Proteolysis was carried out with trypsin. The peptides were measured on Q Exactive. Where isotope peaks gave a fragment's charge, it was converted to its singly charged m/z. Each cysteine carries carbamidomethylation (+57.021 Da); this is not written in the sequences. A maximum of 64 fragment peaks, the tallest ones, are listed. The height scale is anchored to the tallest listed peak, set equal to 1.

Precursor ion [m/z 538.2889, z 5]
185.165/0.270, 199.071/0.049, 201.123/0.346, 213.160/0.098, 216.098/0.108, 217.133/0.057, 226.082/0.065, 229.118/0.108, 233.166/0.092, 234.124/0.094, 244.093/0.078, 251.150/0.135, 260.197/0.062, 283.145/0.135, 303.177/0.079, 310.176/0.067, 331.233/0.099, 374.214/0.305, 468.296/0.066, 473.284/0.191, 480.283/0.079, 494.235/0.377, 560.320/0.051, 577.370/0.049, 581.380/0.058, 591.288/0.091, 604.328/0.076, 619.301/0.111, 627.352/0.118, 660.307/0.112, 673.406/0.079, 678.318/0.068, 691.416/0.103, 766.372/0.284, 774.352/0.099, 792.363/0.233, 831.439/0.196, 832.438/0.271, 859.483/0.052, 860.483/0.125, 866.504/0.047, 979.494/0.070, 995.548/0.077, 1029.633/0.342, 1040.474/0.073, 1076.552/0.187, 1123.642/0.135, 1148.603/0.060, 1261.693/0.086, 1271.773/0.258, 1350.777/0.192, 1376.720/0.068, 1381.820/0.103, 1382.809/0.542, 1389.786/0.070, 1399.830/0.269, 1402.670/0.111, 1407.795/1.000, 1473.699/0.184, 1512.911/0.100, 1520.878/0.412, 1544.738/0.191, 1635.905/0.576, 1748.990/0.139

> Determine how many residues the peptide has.
A total of 26 residues.

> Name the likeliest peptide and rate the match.
LHGGEPSNFLDLGGGIKEEGVLHALK
Confidence: 0.99
Next best: none close

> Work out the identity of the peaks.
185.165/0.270 ?, 199.071/0.049 ?, 201.123/0.346 ?, 213.160/0.098 ?, 216.098/0.108 ?, 217.133/0.057 ?, 226.082/0.065 int(GGE-H2O), 229.118/0.108 ?, 233.166/0.092 ?, 234.124/0.094 ?, 244.093/0.078 int(GGE), 251.150/0.135 b2, 260.197/0.062 y2, 283.145/0.135 ?, 303.177/0.079 ?, 310.176/0.067 ?, 331.233/0.099 y3, 374.214/0.305 ?, 468.296/0.066 y4, 473.284/0.191 ?, 480.283/0.079 ?, 494.235/0.377 b5, 560.320/0.051 ?, 577.370/0.049 ?, 581.380/0.058 y5, 591.288/0.091 b6, 604.328/0.076 ?, 619.301/0.111 ?, 627.352/0.118 ?, 660.307/0.112 b7-H2O, 673.406/0.079 ?, 678.318/0.068 b7, 691.416/0.103 ?, 766.372/0.284 ?, 774.352/0.099 b8-H2O, 792.363/0.233 b8, 831.439/0.196 ?, 832.438/0.271 ?, 859.483/0.052 ?, 860.483/0.125 ?, 866.504/0.047 y8, 979.494/0.070 ?, 995.548/0.077 y9, 1029.633/0.342 ?, 1040.474/0.073 ?, 1076.552/0.187 ?, 1123.642/0.135 y10, 1148.603/0.060 ?, 1261.693/0.086 ?, 1271.773/0.258 ?, 1350.777/0.192 y13, 1376.720/0.068 ?, 1381.820/0.103 ?, 1382.809/0.542 ?, 1389.786/0.070 y14-H2O, 1399.830/0.269 ?, 1402.670/0.111 ?, 1407.795/1.000 y14, 1473.699/0.184 ?, 1512.911/0.100 ?, 1520.878/0.412 y15, 1544.738/0.191 ?, 1635.905/0.576 y16, 1748.990/0.139 y17

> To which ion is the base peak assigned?
The peak at m/z 1407.795 comes from y14, that is, the last 14 residues (GGGIKEEGVLHALK), charge 1+.